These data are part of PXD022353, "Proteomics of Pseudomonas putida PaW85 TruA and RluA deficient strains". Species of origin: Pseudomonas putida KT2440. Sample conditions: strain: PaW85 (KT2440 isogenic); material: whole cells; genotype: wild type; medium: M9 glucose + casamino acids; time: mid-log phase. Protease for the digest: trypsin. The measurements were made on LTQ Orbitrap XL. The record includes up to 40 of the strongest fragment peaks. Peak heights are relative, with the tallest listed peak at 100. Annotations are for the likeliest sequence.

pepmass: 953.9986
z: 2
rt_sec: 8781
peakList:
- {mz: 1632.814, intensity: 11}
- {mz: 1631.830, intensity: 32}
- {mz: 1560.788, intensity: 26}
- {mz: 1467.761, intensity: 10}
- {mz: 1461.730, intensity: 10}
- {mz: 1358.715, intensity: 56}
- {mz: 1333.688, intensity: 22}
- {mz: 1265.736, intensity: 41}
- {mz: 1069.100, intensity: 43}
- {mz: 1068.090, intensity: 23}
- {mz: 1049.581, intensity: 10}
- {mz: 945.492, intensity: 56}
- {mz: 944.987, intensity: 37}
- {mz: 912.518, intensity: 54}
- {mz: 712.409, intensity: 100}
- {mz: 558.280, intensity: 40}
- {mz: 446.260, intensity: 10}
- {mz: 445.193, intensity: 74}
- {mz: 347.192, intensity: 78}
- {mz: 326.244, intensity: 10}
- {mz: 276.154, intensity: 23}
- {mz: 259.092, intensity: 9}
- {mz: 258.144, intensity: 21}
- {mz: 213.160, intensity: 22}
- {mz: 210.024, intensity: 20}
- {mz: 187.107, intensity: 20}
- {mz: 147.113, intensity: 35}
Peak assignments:
y1 +K: 147.113
y2 +E: 276.154
y3 +A: 347.192
y4 +V: 446.260
y12: 1358.715
b13: 1333.688
b14 +Q: 1461.730
b15 +V: 1560.788
b16 +A: 1631.830
y2-H2O: 258.144
precursor-H2O^2: 944.987
precursor-NH3^2: 945.492
SV internal: 187.107
Likeliest peptide: FGGTSVGSIERIEQVAEK 0.90
Modified residues: none
Chemical formula: C82H135N23O29
Calculated monoisotopic mass: 1905.9796 Da
Error: +1.6 ppm
Matched intensity: 48%
Cleavages seen: 6 of 17
Source protein: Aspartate kinase (PP_4473, Q88EI9)
Position in protein: 8-25
Protein's organism: Pseudomonas putida